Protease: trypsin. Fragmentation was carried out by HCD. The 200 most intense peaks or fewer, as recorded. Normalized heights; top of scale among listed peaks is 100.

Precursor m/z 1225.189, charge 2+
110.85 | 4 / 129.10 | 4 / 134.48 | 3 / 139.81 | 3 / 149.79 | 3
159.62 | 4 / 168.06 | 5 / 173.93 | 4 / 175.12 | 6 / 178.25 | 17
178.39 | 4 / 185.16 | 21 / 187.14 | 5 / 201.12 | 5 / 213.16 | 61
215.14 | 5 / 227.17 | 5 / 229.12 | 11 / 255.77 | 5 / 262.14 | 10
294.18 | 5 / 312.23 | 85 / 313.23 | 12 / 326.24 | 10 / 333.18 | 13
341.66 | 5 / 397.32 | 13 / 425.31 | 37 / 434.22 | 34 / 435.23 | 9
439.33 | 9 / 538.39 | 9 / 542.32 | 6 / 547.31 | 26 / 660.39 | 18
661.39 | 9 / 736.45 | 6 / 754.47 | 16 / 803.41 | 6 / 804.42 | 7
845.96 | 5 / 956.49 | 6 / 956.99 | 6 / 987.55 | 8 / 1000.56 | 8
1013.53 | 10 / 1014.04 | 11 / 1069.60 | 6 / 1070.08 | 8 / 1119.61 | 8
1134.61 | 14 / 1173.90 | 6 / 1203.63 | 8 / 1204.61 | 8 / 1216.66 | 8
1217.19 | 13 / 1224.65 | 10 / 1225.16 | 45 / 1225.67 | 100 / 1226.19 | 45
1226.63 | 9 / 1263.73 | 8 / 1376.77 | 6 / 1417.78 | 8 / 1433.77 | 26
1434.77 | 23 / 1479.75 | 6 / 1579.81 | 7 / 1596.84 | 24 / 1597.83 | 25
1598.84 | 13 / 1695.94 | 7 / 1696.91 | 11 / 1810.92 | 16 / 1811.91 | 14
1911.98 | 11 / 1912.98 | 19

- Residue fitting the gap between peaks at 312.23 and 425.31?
  The two peaks differ by 113.08; this matches leucine or isoleucine (L/I), residue mass 113.08.

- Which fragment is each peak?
  262.14 y_2 +DK
333.18 y_3 +A
434.22 y_4 +T
547.31 y_5 +L
660.39 y_6 +L
987.55 y_9 +NNV
1134.61 y_10 +F
1433.77 y_13 +GNK
1596.84 y_14 +Y
1810.92 y_16 +DV
1911.98 y_17 +T
956.49 y_17²⁺
213.16 b_2 +VI
312.23 b_3 +V
425.31 b_4 +I
538.39 b_5 +L
754.47 b_7 +TD
845.96 b_15²⁺
129.10 y_1-H2O
1579.81 y_14-NH3
736.45 b_7-H2O
185.16 a_2
397.32 a_4
1216.66 precursor-NH3²⁺
187.14 int. LT-CO
215.14 int. LT
326.24 int. IVI
439.33 int. IVIL
313.23 b_3 M+1
435.23 y_4 M+1
661.39 y_6 M+1
956.99 y_17²⁺ M+1
1434.77 y_13 M+1
1597.83 y_14 M+1
1598.84 y_14 M+2
1811.91 y_16 M+1
1912.98 y_17 M+1

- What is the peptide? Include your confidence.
  VIVILTDVYGNKFNNVLLTADK
How sure: 99%

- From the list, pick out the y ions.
  y2, y3, y4, y5, y6, y9, y10, y13, y14, y16 and y17.

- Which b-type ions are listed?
  b2, b3, b4, b5, b7 and b15.